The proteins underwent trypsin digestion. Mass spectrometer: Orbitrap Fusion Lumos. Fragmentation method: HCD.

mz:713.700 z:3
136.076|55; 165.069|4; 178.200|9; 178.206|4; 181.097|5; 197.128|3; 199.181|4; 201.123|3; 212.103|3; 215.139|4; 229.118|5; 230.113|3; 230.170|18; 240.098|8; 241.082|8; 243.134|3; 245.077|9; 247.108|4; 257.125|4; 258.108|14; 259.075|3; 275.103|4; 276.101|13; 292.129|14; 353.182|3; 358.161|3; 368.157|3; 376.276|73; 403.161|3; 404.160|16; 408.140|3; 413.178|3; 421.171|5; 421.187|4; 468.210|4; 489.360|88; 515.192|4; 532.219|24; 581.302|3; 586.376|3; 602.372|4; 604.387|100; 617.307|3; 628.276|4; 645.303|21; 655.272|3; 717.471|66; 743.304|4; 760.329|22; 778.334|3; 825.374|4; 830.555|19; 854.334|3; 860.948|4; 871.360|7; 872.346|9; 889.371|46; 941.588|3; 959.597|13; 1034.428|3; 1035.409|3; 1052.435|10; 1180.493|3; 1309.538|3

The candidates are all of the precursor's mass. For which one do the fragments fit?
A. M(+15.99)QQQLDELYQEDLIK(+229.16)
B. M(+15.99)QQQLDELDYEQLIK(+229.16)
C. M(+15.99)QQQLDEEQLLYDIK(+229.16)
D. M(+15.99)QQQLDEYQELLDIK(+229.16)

D, sequence M(+15.99)QQQLDEYQELLDIK(+229.16). The counts of b and y ions that match are 9 for A, 8 for B, 9 for C and 15 for D.

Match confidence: high
Labelled peaks: {"immonium Y": 136.076, "internal-LD-28": 201.123, "b2-64": 212.103, "internal-EL-28": 215.139, "internal-LD": 229.118, "internal-QE-28": 230.113, "cleaved tag": 230.170, "internal-QE-18": 240.098, "internal-EL": 243.134, "internal-DE": 245.077, "internal-QQ": 257.125, "internal-QE": 258.108, "b2-17": 259.075, "b2": 276.101, "internal-YQ": 292.129, "internal-LDE": 358.161, "y1": 376.276, "internal-EYQ-18": 403.161, "b3": 404.160, "internal-DEY": 408.140, "internal-EYQ": 421.171, "y2": 489.360, "b4-17": 515.192, "b4": 532.219, "b5-64": 581.302, "y3-18": 586.376, "y3": 604.387, "a5": 617.307, "b5-17": 628.276, "b5": 645.303, "y4": 717.471, "b6-17": 743.304, "b6": 760.329, "b7-64": 825.374, "y5": 830.555, "b7-18": 871.360, "b7-17": 872.346, "b7": 889.371, "y6-18": 941.588, "y6": 959.597, "b8-18": 1034.428, "b8-17": 1035.409, "b8": 1052.435, "b9": 1180.493, "b10": 1309.538}